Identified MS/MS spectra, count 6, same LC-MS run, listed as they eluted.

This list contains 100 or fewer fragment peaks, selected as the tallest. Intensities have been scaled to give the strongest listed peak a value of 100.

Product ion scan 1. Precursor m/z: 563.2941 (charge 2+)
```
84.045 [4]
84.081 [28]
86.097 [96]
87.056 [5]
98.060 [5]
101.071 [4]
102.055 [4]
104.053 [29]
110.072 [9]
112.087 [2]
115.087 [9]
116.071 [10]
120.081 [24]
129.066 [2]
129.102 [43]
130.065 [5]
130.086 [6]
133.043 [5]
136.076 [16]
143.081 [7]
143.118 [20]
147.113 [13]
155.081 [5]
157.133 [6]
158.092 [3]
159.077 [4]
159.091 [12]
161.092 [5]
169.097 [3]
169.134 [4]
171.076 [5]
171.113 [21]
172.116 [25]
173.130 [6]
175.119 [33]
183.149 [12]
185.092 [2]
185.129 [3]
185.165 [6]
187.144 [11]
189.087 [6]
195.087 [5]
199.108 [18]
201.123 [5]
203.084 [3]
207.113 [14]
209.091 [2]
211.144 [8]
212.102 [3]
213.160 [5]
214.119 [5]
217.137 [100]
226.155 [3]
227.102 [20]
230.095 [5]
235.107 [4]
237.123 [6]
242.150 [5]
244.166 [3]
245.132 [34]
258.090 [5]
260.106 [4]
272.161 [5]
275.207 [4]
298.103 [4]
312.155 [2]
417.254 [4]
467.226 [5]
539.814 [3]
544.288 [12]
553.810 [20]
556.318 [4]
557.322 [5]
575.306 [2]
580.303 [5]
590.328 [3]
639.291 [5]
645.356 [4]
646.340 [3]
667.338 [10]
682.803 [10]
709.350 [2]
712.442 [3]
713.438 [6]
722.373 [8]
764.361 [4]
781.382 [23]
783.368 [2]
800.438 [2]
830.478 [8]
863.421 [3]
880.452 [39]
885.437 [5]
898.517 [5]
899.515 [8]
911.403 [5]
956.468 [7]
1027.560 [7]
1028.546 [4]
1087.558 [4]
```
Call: MIVNSLYER picked at isotope +1
Certainty: 99%
Molecular formula: C49H81N13O15S
Marked peaks: 84.045 E-H2O immonium, 86.097 L/I immonium, 87.056 N immonium, 102.055 E immonium, 104.053 M immonium, 112.087 R-NH3 immonium, 136.076 Y immonium, 158.092 y1-NH3, 175.119 y1, 217.137 a2, 245.132 b2, 467.226 y3, 580.303 y4, 667.338 y5, 764.361 y6-NH3, 781.382 y6, 863.421 y7-NH3, 880.452 y7

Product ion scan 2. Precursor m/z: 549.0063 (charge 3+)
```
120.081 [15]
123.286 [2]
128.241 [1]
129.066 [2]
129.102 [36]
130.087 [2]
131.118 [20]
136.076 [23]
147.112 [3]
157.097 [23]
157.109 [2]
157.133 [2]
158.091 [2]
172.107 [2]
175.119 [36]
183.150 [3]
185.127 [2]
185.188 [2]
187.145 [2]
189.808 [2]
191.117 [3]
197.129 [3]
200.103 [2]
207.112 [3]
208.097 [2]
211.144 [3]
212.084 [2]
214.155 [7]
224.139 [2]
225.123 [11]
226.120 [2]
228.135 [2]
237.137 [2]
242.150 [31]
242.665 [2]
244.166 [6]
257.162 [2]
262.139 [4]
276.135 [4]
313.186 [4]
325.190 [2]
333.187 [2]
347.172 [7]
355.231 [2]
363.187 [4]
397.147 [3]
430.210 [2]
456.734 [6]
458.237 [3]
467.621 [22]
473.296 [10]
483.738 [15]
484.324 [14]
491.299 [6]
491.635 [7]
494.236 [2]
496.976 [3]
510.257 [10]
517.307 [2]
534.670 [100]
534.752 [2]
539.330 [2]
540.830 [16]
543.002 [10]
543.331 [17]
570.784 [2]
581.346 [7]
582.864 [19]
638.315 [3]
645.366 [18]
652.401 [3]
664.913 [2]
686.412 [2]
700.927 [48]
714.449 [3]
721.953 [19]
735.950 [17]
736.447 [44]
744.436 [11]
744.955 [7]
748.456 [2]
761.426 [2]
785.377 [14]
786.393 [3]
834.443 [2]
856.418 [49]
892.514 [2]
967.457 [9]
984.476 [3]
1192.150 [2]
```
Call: [+43.0058]-IAPRPVAGSLRPIVR
Certainty: 85%
Molecular formula: C73H129N25O18 | Precursor error: +1.4 ppm
Marked peaks: 129.102 a1, 157.097 b1, 157.109 y1-H2O, 158.091 y1-NH3, 175.119 y1, 228.135 b2, 242.665 y4++, 257.162 y2-NH3, 325.190 b3, 473.296 y13+++, 484.324 y4, 496.976 y14+++, 543.002 precursor-H2O+++, 543.331 precursor-NH3+++, 581.346 b11++, 582.864 y11++, 652.401 y12-NH3++, 686.412 b13++, 700.927 y13-NH3++, 735.950 b14++, 736.447 y14-NH3++, 744.955 y14++, 748.456 b7, 892.514 b9

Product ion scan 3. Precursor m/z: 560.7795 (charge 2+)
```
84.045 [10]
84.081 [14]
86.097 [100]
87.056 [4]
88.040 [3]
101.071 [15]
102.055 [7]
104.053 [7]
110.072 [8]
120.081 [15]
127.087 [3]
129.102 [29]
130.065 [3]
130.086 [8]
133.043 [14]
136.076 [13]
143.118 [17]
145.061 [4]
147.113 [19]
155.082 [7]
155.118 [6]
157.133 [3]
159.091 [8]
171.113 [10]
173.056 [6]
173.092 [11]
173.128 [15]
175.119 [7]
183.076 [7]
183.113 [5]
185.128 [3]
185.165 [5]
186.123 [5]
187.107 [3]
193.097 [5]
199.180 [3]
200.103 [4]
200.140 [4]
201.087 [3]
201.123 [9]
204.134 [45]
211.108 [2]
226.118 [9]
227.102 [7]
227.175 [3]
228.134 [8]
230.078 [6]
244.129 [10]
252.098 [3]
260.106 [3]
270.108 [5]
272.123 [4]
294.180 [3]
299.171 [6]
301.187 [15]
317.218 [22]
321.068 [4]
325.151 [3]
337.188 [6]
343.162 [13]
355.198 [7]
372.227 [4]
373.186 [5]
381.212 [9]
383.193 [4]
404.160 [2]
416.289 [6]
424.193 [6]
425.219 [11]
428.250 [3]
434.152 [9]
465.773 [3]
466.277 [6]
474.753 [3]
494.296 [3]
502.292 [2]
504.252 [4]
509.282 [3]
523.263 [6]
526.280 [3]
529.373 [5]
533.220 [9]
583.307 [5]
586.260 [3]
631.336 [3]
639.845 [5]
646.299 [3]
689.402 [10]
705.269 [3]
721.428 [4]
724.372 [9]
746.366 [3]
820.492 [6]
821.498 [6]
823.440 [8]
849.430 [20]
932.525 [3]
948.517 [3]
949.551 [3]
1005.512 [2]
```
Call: N[+0.9840]GVC[+57.0215]C[+57.0215]LVIGK
Certainty: 99%
Molecular formula: C46H81N13O15S2 | Precursor error: +2.5 ppm
Marked peaks: 84.081 K-NH3 immonium, 86.097 L/I immonium, 88.040 a1, 129.102 y1-H2O, 130.086 y1-NH3, 133.043 C(cam) immonium, 145.061 a2, 147.113 y1, 173.056 b2, 186.123 y2-H2O, 187.107 y2-NH3, 204.134 y2, 244.129 a3, 272.123 b3, 317.218 y3, 416.289 y4, 425.219 y7++, 434.152 internal C[+57.0215]C[+57.0215]L, 474.753 y8++, 529.373 y5, 533.220 internal VC[+57.0215]C[+57.0215]L, 689.402 y6, 705.269 b6, 849.430 y7, 1005.512 y9

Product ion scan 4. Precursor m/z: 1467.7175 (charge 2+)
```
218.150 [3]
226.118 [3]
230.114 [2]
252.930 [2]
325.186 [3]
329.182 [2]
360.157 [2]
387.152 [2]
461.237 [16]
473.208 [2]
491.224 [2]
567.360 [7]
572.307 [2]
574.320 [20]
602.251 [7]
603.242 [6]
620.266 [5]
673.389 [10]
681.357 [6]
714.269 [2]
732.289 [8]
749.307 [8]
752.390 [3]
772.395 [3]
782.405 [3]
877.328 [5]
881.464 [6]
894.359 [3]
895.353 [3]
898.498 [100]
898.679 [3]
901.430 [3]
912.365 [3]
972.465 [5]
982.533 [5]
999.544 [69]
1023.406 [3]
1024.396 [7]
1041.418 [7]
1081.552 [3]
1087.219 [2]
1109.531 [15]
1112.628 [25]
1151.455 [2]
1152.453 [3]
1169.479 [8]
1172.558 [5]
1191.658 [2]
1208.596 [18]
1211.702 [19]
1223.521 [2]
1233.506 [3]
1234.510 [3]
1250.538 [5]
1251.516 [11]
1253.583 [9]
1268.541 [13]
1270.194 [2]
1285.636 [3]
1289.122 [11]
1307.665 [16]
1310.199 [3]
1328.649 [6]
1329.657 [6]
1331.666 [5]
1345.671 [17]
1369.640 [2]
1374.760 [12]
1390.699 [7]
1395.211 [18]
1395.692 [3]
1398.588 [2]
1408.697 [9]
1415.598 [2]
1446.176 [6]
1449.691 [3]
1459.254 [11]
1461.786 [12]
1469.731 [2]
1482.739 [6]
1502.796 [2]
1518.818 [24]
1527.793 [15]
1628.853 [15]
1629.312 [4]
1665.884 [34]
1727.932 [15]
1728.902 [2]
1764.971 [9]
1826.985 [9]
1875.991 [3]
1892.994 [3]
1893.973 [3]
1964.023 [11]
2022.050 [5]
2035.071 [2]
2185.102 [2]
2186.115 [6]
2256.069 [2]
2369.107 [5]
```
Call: FNTQEEYEQVFGSYVITPQVLNEAK picked at isotope +1
Certainty: 99%
Molecular formula: C133H197N31O44
Marked peaks: 218.150 y2, 226.118 internal PQ, 230.114 internal TQ, 325.186 internal PQV, 329.182 y3-H2O, 387.152 internal QEE, 461.237 y4, 473.208 b4-H2O, 491.224 b4, 574.320 y5, 602.251 b5-H2O, 603.242 b5-NH3, 620.266 b5, 673.389 y6, 681.357 internal PQVLNE, 732.289 b6-NH3, 749.307 b6, 881.464 y8-NH3, 894.359 b7-H2O, 895.353 b7-NH3, 898.498 y8, 912.365 b7, 982.533 y9-NH3, 999.544 y9, 1023.406 b8-H2O, 1024.396 b8-NH3, 1041.418 b8, 1112.628 y10, 1151.455 b9-H2O, 1152.453 b9-NH3, 1169.479 b9, 1211.702 y11, 1250.538 b10-H2O, 1251.516 b10-NH3, 1268.541 b10, 1374.760 y12, 1398.588 b11-NH3, 1415.598 b11, 1461.786 y13, 1518.818 y14, 1665.884 y15, 1764.971 y16, 1875.991 y17-NH3, 1892.994 y17, 2022.050 y18, 2185.102 y19, 2186.115 y19 M+1

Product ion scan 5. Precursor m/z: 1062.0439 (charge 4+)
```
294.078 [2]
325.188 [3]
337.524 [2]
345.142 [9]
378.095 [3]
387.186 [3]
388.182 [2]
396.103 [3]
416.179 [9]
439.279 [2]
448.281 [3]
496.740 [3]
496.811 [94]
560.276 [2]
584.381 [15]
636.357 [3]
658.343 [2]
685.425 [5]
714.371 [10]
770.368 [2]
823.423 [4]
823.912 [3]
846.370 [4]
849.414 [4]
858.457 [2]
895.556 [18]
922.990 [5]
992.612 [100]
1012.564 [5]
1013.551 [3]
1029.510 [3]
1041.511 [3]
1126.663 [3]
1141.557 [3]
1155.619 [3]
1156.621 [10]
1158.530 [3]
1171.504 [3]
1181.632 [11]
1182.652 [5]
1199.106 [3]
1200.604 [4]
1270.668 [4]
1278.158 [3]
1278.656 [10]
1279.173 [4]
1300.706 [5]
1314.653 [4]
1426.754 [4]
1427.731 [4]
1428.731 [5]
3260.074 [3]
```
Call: TENAPFWQLLNIFAFGTYTDYKDNMGTLPPLTPVQIK picked at isotope +1
Certainty: 85%
Molecular formula: C199H295N45O56S
Marked peaks: 325.188 internal PVQ, 345.142 b3, 388.182 a4, 416.179 b4, 439.279 y8-H2O++, 448.281 y8++, 496.811 y9++, 584.381 y5, 685.425 y6, 846.370 b7, 895.556 y8, 992.612 y9, 1200.604 b10, 1314.653 b11, 1427.731 b12, 1428.731 b12 M+1

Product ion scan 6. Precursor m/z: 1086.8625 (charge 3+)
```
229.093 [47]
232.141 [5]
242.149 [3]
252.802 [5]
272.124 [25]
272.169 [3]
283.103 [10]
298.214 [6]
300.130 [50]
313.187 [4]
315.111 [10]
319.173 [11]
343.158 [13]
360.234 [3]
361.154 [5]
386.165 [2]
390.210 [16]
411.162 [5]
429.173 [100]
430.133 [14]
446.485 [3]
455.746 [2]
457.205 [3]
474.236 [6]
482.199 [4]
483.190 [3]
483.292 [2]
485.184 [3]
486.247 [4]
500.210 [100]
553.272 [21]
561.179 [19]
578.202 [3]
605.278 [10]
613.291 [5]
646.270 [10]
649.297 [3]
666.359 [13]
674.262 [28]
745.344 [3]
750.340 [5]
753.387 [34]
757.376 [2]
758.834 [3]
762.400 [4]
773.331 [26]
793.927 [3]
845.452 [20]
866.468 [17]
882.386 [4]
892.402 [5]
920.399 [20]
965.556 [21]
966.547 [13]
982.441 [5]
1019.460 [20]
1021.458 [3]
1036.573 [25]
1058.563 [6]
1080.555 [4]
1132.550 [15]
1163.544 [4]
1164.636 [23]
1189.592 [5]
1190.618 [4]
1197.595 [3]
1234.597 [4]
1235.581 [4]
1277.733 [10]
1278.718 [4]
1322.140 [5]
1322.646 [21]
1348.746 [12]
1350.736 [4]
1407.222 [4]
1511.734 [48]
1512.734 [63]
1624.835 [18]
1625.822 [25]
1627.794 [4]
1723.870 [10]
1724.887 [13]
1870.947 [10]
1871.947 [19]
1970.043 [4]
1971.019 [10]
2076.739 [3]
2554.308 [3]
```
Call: MTQIMFETFN[+0.9840]SPAM[+15.9949]YVAIQAVLSLYASGR picked at isotope +2
Certainty: 85%
Molecular formula: C146H226N34O44S3
Marked peaks: 232.141 y2, 313.187 internal AIQ, 319.173 y3, 361.154 b3, 390.210 y4, 457.205 b4-NH3, 474.236 b4, 553.272 y5, 605.278 b5, 649.297 internal PAM[+15.9949]YVA, 666.359 y6, 753.387 y7, 866.468 y8, 965.556 y9, 982.441 b8, 1036.573 y10, 1164.636 y11, 1277.733 y12, 1348.746 y13, 1512.734 y27++

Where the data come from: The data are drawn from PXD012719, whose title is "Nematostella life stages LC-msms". The sample was sourced from Nematostella vectensis. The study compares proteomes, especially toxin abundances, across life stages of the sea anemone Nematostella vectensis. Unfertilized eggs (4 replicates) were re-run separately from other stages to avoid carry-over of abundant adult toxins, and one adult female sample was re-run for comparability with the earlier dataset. Protein digestion was performed with trypsin. The mass spectrometer used was Q Exactive, with HCD as the fragmentation method.